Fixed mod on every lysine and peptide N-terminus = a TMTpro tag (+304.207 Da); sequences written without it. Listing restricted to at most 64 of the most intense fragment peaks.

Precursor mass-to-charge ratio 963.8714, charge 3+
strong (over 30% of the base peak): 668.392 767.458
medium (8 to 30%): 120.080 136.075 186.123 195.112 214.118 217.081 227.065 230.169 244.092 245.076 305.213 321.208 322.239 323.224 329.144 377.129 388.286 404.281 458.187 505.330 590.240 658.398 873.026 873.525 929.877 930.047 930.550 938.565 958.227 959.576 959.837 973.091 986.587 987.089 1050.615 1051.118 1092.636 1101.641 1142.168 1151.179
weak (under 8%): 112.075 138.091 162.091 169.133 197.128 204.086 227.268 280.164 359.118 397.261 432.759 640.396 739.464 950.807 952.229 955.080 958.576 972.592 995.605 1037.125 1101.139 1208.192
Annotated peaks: 377.129 y3, 590.240 y5, 404.281 b1, 505.330 b2, 668.392 b3, 767.458 b4, 873.026 b10^2, 930.047 b11^2, 986.587 b12^2, 1050.615 b13^2, 1101.139 b14^2, 244.092 y2-H2O, 245.076 y2-NH3, 359.118 y3-H2O, 458.187 y4-H2O, 1092.636 b14-NH3^2, 1142.168 b15-NH3^2, 640.396 a3, 739.464 a4, 169.133 internal-VP-CO, 186.123 internal-VN-CO, 197.128 internal-VP, 214.118 internal-VN, 329.144 internal-NVD, 120.080 imm(F), 136.075 imm(Y), 305.213 cleaved tag, 873.525 b10^2 isotope, 930.550 b11^2 isotope, 987.089 b12^2 isotope, 1051.118 b13^2 isotope, 1101.641 b14^2 isotope
ID: VTYVPVTTFKNLQTVNVDEN
Estimated probability: 0.99
Mods: only the fixed ones | Molecular formula: C118[13C]14H211N27[15N]4O40 | Theoretical neutral mass: 2888.5781 Da | Precursor error: +4.9 ppm | Bonds covered: 11 of 19 | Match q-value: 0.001 | Source protein: Large ribosomal subunit protein eL31 (RPL31, P62899) | Protein's organism: Homo sapiens | Precursor neutral mass: 2888.592 Da | Peptide ends: one end was not made by the enzyme

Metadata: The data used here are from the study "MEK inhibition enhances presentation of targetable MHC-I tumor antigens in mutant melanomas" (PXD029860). Origin (species): Homo sapiens. Sample details: strain: SK-MEL-2; material: melanoma cells. Proteins were cut into peptides with trypsin. Fragmentation: HCD; instrument: Orbitrap Exploris 480.